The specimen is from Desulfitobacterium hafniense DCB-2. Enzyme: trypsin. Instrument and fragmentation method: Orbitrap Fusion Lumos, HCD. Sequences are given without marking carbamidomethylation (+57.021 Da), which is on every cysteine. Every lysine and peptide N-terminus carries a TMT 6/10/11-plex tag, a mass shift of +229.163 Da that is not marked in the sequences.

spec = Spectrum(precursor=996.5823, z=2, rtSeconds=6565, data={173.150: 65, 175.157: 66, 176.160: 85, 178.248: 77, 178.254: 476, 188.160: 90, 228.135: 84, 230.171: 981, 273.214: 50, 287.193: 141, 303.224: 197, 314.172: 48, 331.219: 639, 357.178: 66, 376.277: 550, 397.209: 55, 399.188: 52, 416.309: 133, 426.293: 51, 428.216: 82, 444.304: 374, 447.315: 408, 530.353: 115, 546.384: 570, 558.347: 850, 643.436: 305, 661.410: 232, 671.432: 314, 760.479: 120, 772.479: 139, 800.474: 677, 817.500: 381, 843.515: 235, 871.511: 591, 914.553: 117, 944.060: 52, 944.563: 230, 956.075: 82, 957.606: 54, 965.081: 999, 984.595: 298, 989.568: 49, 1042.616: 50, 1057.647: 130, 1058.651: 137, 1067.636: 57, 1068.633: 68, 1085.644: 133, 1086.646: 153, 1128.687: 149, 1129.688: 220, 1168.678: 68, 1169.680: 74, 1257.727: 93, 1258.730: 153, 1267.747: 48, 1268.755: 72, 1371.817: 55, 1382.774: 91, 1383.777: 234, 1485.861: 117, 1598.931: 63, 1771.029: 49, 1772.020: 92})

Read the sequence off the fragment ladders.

Precursor record: m/z 996.5823 | charge 2+ | neutral mass 1991.150 Da.

Here is the y series, read from the C-terminus and starting from water plus a proton (19.018):
y1 376.277: +357.259 = K(+229.16)
y2 447.315: +71.038 = A
y3 546.384: +99.069 = V
y4 661.410: +115.026 = D
y5 760.479: +99.069 = V
How far from the last y ion to MH+? 1231.68 = an unread stretch

Stepping through the b ions from the N-terminus, beginning from a proton (1.007):
b1 331.219: +330.212 = T with the terminal +229.16
b2 444.304: +113.085 = L/I
b3 558.347: +114.043 = N
b4 671.432: +113.085 = L/I
b5 800.474: +129.042 = E
b6 871.511: +71.037 = A
b7 984.595: +113.084 = L/I
b8 1085.644: +101.049 = T

Across the two ladders, b 1085.644 to the complement of y 760.479: 147.04 = M(+15.99)

matched_peptide = TINIEALTM[+15.9949]VDVAK; calculated_mass = 1991.138 Da. The mass differences alone cannot distinguish L from I.

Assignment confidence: 0.99
Annotation: 376.277 y1 +K, 447.315 y2 +A, 546.384 y3 +V, 661.410 y4 +D, 760.479 y5 +V, 331.219 b1 +T, 444.304 b2 +I, 558.347 b3 +N, 671.432 b4 +I, 800.474 b5 +E, 871.511 b6 +A, 984.595 b7 +L, 1085.644 b8 +T, 944.563 y7-CH4SO, 1128.687 y9-CH4SO, 1257.727 y10-CH4SO, 426.293 b2-H2O, 1067.636 b8-H2O, 1168.678 b9-CH4SO, 1267.747 b10-CH4SO, 1382.774 b11-CH4SO, 303.224 a1, 416.309 a2, 530.353 a3, 643.436 a4, 772.479 a5, 843.515 a6, 1057.647 a8, 228.135 IN internal, 314.172 IEA internal, 357.178 NIE internal, 428.216 NIEA internal, 230.171 whole tag, 1058.651 a8 isotope, 1068.633 b8-H2O isotope, 1086.646 b8 isotope, 1169.680 b9-CH4SO isotope, 1268.755 b10-CH4SO isotope